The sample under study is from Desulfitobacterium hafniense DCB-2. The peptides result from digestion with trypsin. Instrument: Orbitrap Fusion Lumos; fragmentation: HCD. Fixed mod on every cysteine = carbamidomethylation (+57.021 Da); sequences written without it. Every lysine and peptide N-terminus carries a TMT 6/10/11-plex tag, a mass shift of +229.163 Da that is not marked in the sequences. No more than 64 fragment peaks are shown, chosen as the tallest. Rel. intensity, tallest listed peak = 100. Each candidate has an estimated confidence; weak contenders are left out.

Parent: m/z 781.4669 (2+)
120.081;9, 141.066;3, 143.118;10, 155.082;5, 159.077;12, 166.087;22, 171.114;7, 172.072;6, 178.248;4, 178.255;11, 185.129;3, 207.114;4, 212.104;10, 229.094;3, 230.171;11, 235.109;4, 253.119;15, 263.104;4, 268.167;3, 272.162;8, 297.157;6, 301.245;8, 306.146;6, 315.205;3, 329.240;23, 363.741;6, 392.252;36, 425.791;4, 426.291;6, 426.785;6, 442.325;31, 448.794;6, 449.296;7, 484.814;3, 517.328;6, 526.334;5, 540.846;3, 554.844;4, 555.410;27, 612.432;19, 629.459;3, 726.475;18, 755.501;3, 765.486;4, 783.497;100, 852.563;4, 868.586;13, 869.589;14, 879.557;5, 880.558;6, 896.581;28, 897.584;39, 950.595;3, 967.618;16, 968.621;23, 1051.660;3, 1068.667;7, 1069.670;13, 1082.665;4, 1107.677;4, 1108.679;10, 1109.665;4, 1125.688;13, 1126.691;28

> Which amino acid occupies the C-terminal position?
Residue: phenylalanine (F).

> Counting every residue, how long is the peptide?
14 residues in total.

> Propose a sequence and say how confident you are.
VLLGNGLATGIASF (very strong, 99%)

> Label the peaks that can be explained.
  120.081 F immonium
  141.066 int TG-H2O
  143.118 int LG-CO
  159.077 int TG
  166.087 y1
  171.114 int LG
  172.072 int GN
  185.129 int LA
  229.094 int GNG
  230.171 whole tag
  235.109 y2-H2O
  253.119 y2
  272.162 int TGI
  301.245 a1
  306.146 y3-H2O
  329.240 b1
  442.325 b2
  555.410 b3
  612.432 b4
  726.475 b5
  755.501 a6
  765.486 b6-H2O
  783.497 b6
  868.586 a7
  869.589 a7 13C
  879.557 b7-NH3
  896.581 b7
  950.595 b8-NH3
  967.618 b8
  1068.667 b9
  1107.677 b10-H2O
  1125.688 b10

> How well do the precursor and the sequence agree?
Computed m/z 781.4612, giving +7.3 ppm error.

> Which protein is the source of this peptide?
Uracil-xanthine permease (Dhaf_3856, B8FS84), residues 267 to 280.